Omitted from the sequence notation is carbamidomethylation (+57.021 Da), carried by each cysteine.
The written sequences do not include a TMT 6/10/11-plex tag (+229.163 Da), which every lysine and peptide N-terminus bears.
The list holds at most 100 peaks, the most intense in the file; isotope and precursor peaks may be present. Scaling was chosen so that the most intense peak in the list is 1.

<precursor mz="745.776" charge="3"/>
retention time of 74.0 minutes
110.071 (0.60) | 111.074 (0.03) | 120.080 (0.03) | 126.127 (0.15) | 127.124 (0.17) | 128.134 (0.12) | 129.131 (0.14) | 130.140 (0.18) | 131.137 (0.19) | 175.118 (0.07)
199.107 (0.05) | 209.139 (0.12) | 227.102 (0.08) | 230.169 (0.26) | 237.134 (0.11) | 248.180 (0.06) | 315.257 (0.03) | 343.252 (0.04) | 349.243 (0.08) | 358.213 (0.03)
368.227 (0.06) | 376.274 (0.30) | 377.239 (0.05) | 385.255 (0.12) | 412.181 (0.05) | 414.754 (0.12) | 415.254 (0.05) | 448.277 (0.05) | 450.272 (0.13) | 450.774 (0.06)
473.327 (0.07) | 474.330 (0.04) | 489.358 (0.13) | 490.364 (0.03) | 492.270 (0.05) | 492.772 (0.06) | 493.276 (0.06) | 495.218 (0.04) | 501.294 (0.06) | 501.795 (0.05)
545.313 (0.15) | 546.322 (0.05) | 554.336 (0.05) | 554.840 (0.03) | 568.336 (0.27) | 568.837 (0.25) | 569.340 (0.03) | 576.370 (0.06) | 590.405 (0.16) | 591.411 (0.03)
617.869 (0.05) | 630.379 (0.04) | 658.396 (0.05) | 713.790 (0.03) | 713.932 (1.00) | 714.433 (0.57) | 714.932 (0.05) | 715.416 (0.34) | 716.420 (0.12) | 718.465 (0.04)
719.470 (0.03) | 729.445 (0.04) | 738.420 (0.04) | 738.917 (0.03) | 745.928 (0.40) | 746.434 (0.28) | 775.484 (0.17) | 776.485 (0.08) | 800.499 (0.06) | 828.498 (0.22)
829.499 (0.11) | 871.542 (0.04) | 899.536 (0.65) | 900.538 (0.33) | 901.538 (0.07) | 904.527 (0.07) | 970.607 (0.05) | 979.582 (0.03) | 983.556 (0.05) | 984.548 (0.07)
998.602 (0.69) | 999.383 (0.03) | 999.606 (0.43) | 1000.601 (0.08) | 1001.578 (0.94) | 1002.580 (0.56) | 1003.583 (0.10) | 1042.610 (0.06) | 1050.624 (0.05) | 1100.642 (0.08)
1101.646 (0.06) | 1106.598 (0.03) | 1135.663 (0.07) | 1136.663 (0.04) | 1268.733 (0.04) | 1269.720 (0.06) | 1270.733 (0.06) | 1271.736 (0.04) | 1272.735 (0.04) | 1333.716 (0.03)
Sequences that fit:
1) ISDLGLAVHVPEGQTIK | 0.99
PTMs: only the fixed ones | Elemental formula: C95[13C]8H173N23[15N]2O29 | Monoisotopic mass: 2234.3040 Da | Matched intensity: 67% | Backbone bonds with an ion: 15 of 16 | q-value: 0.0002 | Neutral mass: 2234.306 Da | Residues the ladder does not order: S2-D3
Marked peaks: 376.27 [y1]; 489.36 [y2]; 590.41 [y3]; 718.47 [y4]; 775.48 [y5]; 904.53 [y6]; 1001.58 [y7]; 501.29 [y7^2]; 1100.64 [y8]; 343.25 [b1]; 545.31 [b3]; 658.40 [b4]; 715.42 [b5]; 828.50 [b6]; 899.54 [b7]; 998.60 [b8]; 1135.66 [b9]; 568.34 [b9^2]; 617.87 [b10^2]; 984.55 [y7-NH3]; 315.26 [a1]; 871.54 [a7]; 970.61 [a8]; 199.11 [int(PE-CO)]; 209.14 [int(VH-CO)]; 227.10 [int(PE)]; 237.13 [int(VH)]; 412.18 [int(PEGQ)]; 110.07 [H immonium]; 230.17 [intact tag]; 126.13 [tag reporter]; 127.12 [tag reporter]; 128.13 [tag reporter]; 129.13 [tag reporter]; 130.14 [tag reporter]; 131.14 [tag reporter]; 111.07 [H immonium+i]; 490.36 [y2+i]; 501.80 [y7^2+i]; 568.84 [b9^2+i]; 569.34 [b9^2+2i]; 591.41 [y3+i]; 716.42 [b5+i]; 719.47 [y4+i]; 776.49 [y5+i]; 829.50 [b6+i]; 900.54 [b7+i]; 901.54 [b7+2i]; 999.61 [b8+i]; 1000.60 [b8+2i]; 1002.58 [y7+i]; 1003.58 [y7+2i]; 1101.65 [y8+i]; 1136.66 [b9+i]

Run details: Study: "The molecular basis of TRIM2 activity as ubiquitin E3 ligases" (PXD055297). Organisms in this study: Homo sapiens and Mus musculus. The sample: method: TMT isobaric labelling, high pH reversed-phase fractionation, nanoLC-MS/MS DDA; fraction: fraction 3. Enzyme: trypsin. These are HCD spectra.